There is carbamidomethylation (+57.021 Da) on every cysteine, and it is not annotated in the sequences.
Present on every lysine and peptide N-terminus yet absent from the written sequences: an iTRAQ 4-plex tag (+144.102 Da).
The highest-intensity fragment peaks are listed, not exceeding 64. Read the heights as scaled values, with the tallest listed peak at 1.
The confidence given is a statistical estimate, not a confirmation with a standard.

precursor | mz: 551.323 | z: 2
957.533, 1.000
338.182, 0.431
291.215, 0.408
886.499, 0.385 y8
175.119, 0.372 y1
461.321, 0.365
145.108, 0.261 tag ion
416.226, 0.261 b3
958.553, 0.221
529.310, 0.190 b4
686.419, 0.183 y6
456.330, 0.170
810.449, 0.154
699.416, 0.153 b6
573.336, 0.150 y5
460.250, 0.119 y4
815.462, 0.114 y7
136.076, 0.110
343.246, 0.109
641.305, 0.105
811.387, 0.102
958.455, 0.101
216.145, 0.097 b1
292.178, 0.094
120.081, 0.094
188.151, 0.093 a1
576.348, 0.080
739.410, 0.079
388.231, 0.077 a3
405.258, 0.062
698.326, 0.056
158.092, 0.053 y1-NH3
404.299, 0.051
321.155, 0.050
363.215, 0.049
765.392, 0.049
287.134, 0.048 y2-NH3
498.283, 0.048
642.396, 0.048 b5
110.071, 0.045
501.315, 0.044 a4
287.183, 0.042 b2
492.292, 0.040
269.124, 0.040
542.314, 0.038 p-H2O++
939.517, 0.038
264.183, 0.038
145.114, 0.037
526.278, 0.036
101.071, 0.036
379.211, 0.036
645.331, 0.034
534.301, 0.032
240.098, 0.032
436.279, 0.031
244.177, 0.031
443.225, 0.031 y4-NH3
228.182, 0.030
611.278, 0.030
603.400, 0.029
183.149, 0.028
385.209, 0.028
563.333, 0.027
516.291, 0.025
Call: AAELLGVER - high
Formula: C45[13C]3H84N13[15N]O15
Share of listed intensity explained: 37%
Bonds covered: 7 of 8
Organism: Mus musculus
Order taken from the database: V7-E8

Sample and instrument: The sample was prepared from Mus musculus. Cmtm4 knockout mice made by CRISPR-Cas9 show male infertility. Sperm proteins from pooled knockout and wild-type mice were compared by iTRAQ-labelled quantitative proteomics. Recorded for this sample: material: sperm; itraq mix: Cmtm4 knockout and wild type. The protease used was trypsin. Instrument for these spectra: Q Exactive.